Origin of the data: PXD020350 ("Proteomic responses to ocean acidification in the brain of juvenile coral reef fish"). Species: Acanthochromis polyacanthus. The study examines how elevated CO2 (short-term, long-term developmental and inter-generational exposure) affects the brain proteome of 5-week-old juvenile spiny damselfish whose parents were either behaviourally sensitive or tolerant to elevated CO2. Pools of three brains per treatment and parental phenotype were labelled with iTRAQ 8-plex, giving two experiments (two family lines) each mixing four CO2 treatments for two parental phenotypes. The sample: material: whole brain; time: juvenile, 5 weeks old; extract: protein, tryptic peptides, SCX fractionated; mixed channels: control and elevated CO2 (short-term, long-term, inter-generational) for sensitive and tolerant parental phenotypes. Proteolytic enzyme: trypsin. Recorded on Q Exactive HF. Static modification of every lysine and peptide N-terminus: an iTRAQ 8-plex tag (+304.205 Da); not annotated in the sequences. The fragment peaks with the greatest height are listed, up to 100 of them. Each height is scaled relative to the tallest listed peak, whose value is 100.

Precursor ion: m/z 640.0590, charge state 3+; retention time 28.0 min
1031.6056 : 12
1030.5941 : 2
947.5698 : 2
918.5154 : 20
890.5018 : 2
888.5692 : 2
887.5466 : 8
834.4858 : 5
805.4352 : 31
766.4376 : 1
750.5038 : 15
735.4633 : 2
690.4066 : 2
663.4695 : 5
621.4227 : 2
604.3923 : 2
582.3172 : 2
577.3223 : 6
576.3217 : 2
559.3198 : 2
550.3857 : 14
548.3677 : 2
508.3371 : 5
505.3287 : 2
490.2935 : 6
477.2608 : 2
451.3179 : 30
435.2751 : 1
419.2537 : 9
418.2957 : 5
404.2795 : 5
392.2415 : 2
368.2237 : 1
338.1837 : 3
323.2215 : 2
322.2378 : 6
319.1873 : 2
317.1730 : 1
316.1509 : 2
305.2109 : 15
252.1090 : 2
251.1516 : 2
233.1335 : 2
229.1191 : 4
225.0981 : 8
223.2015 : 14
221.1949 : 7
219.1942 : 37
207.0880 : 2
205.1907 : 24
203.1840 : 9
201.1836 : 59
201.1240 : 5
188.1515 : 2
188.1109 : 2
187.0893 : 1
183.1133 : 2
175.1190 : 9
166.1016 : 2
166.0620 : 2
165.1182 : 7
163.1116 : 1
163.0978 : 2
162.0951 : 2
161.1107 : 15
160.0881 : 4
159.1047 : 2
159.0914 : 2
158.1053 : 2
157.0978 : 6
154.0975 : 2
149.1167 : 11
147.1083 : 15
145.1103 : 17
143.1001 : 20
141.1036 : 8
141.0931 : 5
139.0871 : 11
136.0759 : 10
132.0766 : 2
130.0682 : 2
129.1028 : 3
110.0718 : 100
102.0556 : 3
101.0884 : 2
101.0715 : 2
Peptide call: NASIDILHSIVK [high, 99%]
PTMs: only the fixed ones
Monoisotopic mass: 1917.1509 Da
Share of listed intensity explained: 41%
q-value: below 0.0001
Stretches of unproven order: none
Peak identities: 451.3179 = y1, 550.3857 = y2, 663.4695 = y3, 750.5038 = y4, 887.5466 = y5, 419.2537 = b1, 490.2935 = b2, 577.3223 = b3, 690.4066 = b4, 805.4352 = b5, 918.5154 = b6, 1031.6056 = b7, 435.2751 = y5-H2O++, 548.3677 = y7-H2O++, 559.3198 = b3-H2O, 576.3217 = b8-NH3++, 316.1509 = SID internal, 338.1837 = LHS internal, 110.0718 = imm(H), 305.2109 = cleaved tag